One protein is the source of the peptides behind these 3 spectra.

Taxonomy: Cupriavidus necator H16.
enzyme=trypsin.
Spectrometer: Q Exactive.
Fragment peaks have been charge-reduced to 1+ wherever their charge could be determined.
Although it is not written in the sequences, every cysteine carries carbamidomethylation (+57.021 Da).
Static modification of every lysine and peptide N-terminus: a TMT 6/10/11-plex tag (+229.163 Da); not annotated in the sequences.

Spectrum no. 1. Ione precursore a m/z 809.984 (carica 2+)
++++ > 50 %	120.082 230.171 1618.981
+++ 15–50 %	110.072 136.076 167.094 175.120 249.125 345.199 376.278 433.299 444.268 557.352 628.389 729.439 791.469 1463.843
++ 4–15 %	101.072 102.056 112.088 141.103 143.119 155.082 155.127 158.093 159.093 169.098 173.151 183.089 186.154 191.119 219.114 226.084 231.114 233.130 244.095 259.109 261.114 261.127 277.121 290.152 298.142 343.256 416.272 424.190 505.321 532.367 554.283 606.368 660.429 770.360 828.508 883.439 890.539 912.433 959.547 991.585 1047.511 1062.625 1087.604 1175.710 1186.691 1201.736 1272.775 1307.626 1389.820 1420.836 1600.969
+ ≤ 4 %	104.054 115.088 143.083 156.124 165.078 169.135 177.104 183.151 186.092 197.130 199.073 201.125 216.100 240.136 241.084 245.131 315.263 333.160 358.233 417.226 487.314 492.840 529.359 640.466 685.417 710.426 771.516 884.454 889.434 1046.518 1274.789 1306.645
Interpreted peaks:
ion	m/z
y1 +K	376.278
y2 +G	433.299
y3 +V	532.367
y4 +Q	660.429
y5 +M	791.469
y6 +V	890.539
y7 +T	991.585
y8 +A	1062.625
y9 +L	1175.710
b1 +D	345.199
b2 +V	444.268
b3 +L	557.352
b4 +A	628.389
b5 +T	729.439
b6 +V	828.508
b7 +M	959.547
b8 +Q	1087.604
a2	416.272
a3	529.359
imm(Q)	101.072
imm(M)	104.054
tag ion	230.171
Peptide candidates:
#1 DVLATVMQVGK [99%]

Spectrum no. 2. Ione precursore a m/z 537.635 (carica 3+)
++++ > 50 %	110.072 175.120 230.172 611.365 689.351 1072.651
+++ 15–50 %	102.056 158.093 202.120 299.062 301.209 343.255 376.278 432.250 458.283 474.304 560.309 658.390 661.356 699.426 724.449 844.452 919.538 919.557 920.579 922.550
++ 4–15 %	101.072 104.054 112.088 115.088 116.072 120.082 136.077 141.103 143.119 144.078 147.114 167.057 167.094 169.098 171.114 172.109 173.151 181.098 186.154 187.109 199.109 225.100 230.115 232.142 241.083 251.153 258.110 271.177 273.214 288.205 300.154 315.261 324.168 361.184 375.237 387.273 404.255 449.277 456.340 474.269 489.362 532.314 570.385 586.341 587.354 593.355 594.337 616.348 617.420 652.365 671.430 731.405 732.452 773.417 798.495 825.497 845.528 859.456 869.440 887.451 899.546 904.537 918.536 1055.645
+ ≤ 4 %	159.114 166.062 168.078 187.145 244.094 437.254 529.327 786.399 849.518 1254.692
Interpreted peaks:
ion	m/z
y1 +R	175.120
y2 +I	288.205
y3 +V	387.273
y4 +S	474.304
y5 +H	611.365
y6 +L	724.449
y7 +T	825.497
y8 +P	922.550
b1 +A	301.209
b2 +M	432.250
b3 +Q	560.309
b4 +E	689.351
b5 +P	786.399
b6 +T	887.451
y1-17	158.093
y2-17	271.177
y5-18	593.355
y5-17	594.337
y8-18	904.537
b6-18	869.440
a1	273.214
a2	404.255
a3	532.314
a4	661.356
a6	859.456
internal SV-28	159.114
internal SV-18	169.098
internal PT-28	171.114
internal PT-18	181.098
internal SV	187.109
internal PT	199.109
internal HS	225.100
internal QE-28	230.115
internal LH	251.153
internal QE	258.110
internal HSV	324.168
internal LHSV	437.254
imm(Q)	101.072
imm(E)	102.056
imm(M)	104.054
imm(H)	110.072
imm(R-17)	112.088
tag ion	230.172
Peptide candidates:
#1 AMQEPTLHSVIR [99%]

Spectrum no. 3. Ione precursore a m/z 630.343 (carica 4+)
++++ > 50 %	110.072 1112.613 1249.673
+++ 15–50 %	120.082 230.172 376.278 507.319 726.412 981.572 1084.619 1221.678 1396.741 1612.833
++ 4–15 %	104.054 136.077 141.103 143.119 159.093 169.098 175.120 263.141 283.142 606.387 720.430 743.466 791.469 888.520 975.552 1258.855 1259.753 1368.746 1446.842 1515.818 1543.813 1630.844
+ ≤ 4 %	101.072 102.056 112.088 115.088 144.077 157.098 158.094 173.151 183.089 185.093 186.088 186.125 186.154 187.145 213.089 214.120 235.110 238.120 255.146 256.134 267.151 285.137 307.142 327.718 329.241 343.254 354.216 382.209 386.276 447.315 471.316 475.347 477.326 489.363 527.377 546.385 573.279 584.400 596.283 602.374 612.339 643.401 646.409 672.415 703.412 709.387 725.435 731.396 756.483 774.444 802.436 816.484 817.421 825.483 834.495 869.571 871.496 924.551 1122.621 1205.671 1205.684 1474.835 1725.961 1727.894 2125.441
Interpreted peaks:
ion	m/z
y1 +K	376.278
y2 +M	507.319
y3 +V	606.387
y4 +N	720.430
y5 +A	791.469
y6 +P	888.520
y7 +S	975.552
y8 +F	1122.621
b1 +R	386.276
b4 +PQD	726.412
b5 +V	825.483
b6 +V	924.551
b7 +G	981.572
b8 +M	1112.613
b9 +H	1249.673
b10 +F	1396.741
b11 +F	1543.813
b12 +S	1630.844
b13 +P	1727.894
y5-17	774.444
y6-17	871.496
b4-17	709.387
b12-18	1612.833
a8	1084.619
a9	1221.678
a10	1368.746
a11	1515.818
internal PA-28	141.103
internal VG	157.098
internal AN-28	158.094
internal PA	169.098
internal SP	185.093
internal AN	186.088
internal NV-28	186.125
internal NV	214.120
internal FS	235.110
internal PAN	283.142
internal HF	285.137
internal PANV	382.209
imm(Q)	101.072
imm(M)	104.054
imm(H)	110.072
imm(R-17)	112.088
imm(F)	120.082
tag ion	230.172
Peptide candidates:
#1 RPQDVVGMHFFSPANVMK [99%]

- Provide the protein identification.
  3-hydroxyacyl-CoA dehydrogenase (H16_A1526, Q0KBG3).

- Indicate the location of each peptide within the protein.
  AMQEPTLHSVIR (71-82), RPQDVVGMHFFSPANVMK (421-438), DVLATVMQVGK (451-461).

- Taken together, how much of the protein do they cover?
  The coverage comes to 41 of 693 residues, or 6%.